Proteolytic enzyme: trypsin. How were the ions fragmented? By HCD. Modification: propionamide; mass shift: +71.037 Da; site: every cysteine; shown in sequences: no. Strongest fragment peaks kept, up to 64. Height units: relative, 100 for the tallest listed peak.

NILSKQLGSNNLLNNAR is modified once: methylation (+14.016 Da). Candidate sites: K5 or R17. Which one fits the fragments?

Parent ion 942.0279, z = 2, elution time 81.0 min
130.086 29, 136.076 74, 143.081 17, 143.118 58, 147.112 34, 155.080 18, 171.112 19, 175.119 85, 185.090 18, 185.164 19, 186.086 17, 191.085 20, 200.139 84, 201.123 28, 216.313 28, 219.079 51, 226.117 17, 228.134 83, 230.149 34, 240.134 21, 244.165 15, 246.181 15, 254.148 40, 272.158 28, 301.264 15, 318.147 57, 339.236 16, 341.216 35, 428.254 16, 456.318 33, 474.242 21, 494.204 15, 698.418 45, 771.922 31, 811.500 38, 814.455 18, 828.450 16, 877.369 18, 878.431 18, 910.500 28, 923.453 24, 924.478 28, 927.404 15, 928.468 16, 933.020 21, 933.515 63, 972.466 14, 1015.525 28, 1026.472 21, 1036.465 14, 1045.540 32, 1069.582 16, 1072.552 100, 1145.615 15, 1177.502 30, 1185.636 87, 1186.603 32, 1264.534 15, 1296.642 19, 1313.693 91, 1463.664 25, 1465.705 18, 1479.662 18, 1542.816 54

site: K5 | peptide: NILSK[Methyl]QLGSNNLLNNAR. The signal assigned to y(10) at 1072.552, y(11) at 1185.636 and y(12) at 1313.693 is compatible with K5 and not with R17.

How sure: probable, 90%
Fragment ions: 143.118 [int(LG-CO)]; 171.112 [int(LG)]; 175.119 [y(1)]; 186.086 [int(NA)]; 200.139 [a(2)]; 201.123 [int(LS)]; 228.134 [b(2)]; 230.149 [int(SK[Methyl])]; 341.216 [b(3)]; 428.254 [b(4)]; 456.318 [int(ILSK[Methyl])]; 474.242 [y(4)]; 698.418 [b(6)]; 771.922 [y(14)^2]; 811.500 [b(7)]; 814.455 [y(7)]; 828.450 [y(15)^2]; 933.020 [precursor-H2O^2]; 933.515 [precursor-NH3^2]; 1015.525 [y(9)]; 1069.582 [b(10)]; 1072.552 [y(10)]; 1185.636 [y(11)]; 1296.642 [y(12)-NH3]; 1313.693 [y(12)]; 1542.816 [y(14)]